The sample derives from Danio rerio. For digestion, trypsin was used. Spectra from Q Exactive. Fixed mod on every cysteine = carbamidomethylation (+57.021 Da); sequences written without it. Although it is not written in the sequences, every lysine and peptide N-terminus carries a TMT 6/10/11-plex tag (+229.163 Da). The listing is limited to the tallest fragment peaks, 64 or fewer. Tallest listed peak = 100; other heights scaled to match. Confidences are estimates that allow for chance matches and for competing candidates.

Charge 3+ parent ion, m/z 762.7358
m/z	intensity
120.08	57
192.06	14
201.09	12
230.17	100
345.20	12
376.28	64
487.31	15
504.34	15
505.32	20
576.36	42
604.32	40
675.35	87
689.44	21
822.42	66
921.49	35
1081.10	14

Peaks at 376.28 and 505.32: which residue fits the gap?
The separation is 129.04, consistent with glutamate (E) at residue mass 129.04.

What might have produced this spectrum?
STGEAFVQFASQDIAEK - 99%

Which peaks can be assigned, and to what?
immonium F (120.08) | internal-EA (201.09) | intact tag (230.17) | y1 (376.28) | y2-18 (487.31) | y2 (505.32) | y3 (576.36) | b4 (604.32) | b5 (675.35) | y4 (689.44) | b6 (822.42) | b7 (921.49)

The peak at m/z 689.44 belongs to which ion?
m/z 689.44 is labelled y4, which refers to the last 4 residues (IAEK), charge 1+.

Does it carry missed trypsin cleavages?
Missed cleavages: none.